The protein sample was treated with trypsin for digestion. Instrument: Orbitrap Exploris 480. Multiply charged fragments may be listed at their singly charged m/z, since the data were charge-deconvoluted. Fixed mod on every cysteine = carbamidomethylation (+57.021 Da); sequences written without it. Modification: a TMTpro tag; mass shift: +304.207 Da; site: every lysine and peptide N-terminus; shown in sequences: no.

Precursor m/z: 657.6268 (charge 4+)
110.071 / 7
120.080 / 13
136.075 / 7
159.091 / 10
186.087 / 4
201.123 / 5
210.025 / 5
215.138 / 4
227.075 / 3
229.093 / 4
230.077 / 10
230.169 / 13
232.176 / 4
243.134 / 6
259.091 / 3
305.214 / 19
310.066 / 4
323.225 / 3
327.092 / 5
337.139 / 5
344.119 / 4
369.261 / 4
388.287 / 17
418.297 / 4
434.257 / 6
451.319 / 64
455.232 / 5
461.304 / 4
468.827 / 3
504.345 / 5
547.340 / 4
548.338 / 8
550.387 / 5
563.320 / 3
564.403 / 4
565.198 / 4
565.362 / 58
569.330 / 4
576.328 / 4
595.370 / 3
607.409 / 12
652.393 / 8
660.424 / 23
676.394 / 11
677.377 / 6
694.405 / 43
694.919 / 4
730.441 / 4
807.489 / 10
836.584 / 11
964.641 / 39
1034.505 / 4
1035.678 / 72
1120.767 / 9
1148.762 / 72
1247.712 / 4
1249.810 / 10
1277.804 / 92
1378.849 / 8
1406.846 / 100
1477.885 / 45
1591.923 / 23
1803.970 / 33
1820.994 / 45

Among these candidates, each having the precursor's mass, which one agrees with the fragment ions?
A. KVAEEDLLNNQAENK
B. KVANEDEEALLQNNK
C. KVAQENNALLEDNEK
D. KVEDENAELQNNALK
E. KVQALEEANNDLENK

Choose E, KVQALEEANNDLENK.

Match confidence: very strong, 99%
Interpreted peaks:
internal-AN 186.087
internal-LE-CO 215.138
internal-NN 229.093
internal-ND 230.077
internal-LE 243.134
internal-EE 259.091
tag ion 305.214
internal-NND 344.119
b1 2+ 369.261
y1 451.319
y2-NH3 548.338
y2 565.362
y3-H2O 676.394
y3-NH3 677.377
y3 694.405
b7-H2O 2+ 694.919
b8-H2O 2+ 730.441
y4 807.489
b2 836.584
b3 964.641
b4 1035.678
a5 1120.767
b5 1148.762
a6 1249.810
b6 1277.804
a7 1378.849
b7 1406.846
b8 1477.885
b9 1591.923
b11-NH3 1803.970
b11 1820.994